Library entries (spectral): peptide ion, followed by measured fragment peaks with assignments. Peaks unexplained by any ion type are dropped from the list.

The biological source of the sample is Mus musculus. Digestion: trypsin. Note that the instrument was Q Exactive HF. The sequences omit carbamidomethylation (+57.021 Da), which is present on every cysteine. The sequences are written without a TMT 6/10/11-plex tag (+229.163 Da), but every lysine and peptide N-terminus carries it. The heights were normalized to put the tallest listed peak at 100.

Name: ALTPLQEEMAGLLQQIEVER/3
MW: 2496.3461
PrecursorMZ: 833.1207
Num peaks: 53
158.093 6 y1-NH3
175.119 30 y1
183.149 9 internal PL-CO
201.123 8 internal EV-CO
211.144 7 internal PL
214.155 3 internal LQ-CO
225.124 2 internal IE-H2O
229.118 3 internal EV
230.114 2 internal QE-CO
230.170 53 whole tag
231.098 2 internal EE-CO
240.098 13 internal QE-H2O
241.082 19 internal EE-H2O
242.150 16 internal LQ
243.134 3 internal IE
257.125 3 internal QQ
258.108 18 internal QE
259.092 18 internal EE
260.106 3 internal MAG
273.212 3 a1
287.135 5 y2-NH3
301.207 16 b1
304.161 9 y2
339.203 18 internal PLQ
369.140 6 internal QEE-H2O
370.209 5 internal LQQ
387.151 8 internal QEE
403.230 14 y3
414.291 25 b2
468.245 6 internal PLQE
487.344 5 a3
497.329 24 b3-H2O
515.339 100 b3
532.273 13 y4
594.380 2 b4-H2O
597.288 5 internal PLQEE
645.355 9 y5
697.481 12 a5
725.476 63 b5
773.416 7 y6
825.540 2 a6
853.534 22 b6
883.464 3 y7-H2O
884.449 7 y7-NH3
901.474 18 y7
982.577 12 b7
1014.557 23 y8
1111.618 16 b8
1127.643 5 y9
1184.664 23 y10
1255.700 12 y11
1370.719 5 b11
1386.737 5 y12
Confidence in the match: 99%

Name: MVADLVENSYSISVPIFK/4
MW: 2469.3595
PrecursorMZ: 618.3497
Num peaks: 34
120.081 9 imm F
136.076 27 imm Y
173.129 5 internal SI-CO
183.113 2 internal SI-H2O
183.149 37 internal PI-CO
184.072 3 internal NS-H2O
201.123 5 internal SI
202.082 3 internal NS
211.144 14 internal PI
223.107 3 internal SY-CO
226.082 6 internal EN-H2O
229.118 2 internal DL
230.170 31 whole tag
233.092 2 internal SY-H2O
244.092 2 internal EN
251.102 7 internal SY
320.124 3 internal SYS-H2O
333.215 3 a1
338.135 2 internal SYS
361.211 11 b1
367.244 2 y4(2+)
376.276 34 y1
432.283 2 a2
460.279 11 b2
523.344 86 y2
531.317 11 b3
636.427 18 y3
646.343 100 b4
731.432 6 a5
733.481 39 y4
759.427 58 b5
858.496 19 b6
987.537 9 b7
1170.606 2 b9-H2O
Confidence in the match: 99%

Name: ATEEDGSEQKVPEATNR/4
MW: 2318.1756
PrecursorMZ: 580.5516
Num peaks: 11
175.119 13 y1
227.102 6 internal PE
230.170 100 whole tag
402.255 8 b2
461.247 18 y4
486.324 7 internal QK
531.298 23 b3
660.339 8 b4
687.342 45 y6
775.367 7 b5
832.390 7 b6
Confidence in the match: 99%

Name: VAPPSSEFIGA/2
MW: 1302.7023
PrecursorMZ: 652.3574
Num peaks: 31
120.081 83 imm F
143.118 3 internal IG-CO
147.076 3 y2
169.097 2 internal AP
171.113 5 internal IG
185.092 2 internal PS
199.071 9 internal SE-H2O
217.082 7 internal SE
230.170 60 whole tag
233.165 8 internal FI-CO
261.159 2 internal FI
264.133 3 internal PPS-H2O
282.144 4 internal PPS
301.243 12 a1
329.238 29 b1
369.176 3 internal PPSS
372.280 7 a2
400.275 100 b2
497.328 14 b3
498.219 14 internal PPSSE
645.289 3 internal PPSSEF
663.402 10 b5-H2O
681.413 11 b5
740.451 3 a6
750.434 20 b6-H2O
768.444 15 b6
869.492 10 a7
879.479 3 b7-H2O
897.487 29 b7
1016.561 4 a8
1044.556 4 b8
Confidence in the match: 99%

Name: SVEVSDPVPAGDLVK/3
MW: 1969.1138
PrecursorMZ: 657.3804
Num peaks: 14
226.119 9 internal PAG
230.170 100 whole tag
317.203 9 b1
341.146 12 internal PAGD
376.276 99 y1
416.270 9 b2
475.344 7 y2
545.313 33 b3
588.428 22 y3
644.381 8 b4
742.472 7 y5-H2O
760.477 11 y5
846.442 65 b6
928.567 13 y7
Confidence in the match: 99%

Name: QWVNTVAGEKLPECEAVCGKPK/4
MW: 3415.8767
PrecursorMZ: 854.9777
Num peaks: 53
133.043 2 imm C(cam)
159.092 4 imm W
198.087 2 internal NT-H2O
216.098 2 internal NT
227.103 4 internal PE
230.170 100 whole tag
258.160 4 internal WV-CO
286.155 2 internal WV
330.234 11 a1
358.229 30 b1
361.118 2 internal CEA
376.276 18 y1
387.134 3 internal PEC
415.286 3 internal GK
444.308 4 y4(2+)
473.329 44 y2
487.308 4 internal EK
516.176 2 internal PECE
516.314 6 a2
524.323 6 y5(2+)
544.309 17 b2
544.330 2 internal GEK
573.857 4 y6(2+)
575.318 3 internal CGK
587.213 3 internal PECEA
609.377 3 y7(2+)
615.368 2 internal AGEK
643.377 14 b3
657.414 3 internal GEKL
673.898 2 y8(2+)
753.914 4 y9(2+)
757.420 10 b4
786.452 16 b10(2+)
797.114 2 y15(3+)
830.473 2 a5
840.456 4 b5-H2O
842.994 7 b11(2+)
850.723 2 precursor-NH3(4+)
858.469 10 b5
866.960 10 y11(2+)
887.608 7 y4
939.528 2 b6-H2O
957.537 7 b6
1028.573 5 b7
1047.640 10 y5
1100.575 3 b15(2+)
1136.098 2 b16(2+)
1146.708 5 y6
1195.166 2 y15(2+)
1214.631 4 b9
1217.745 4 y7
1230.685 3 y16(2+)
1732.912 7 y11
Confidence in the match: 99%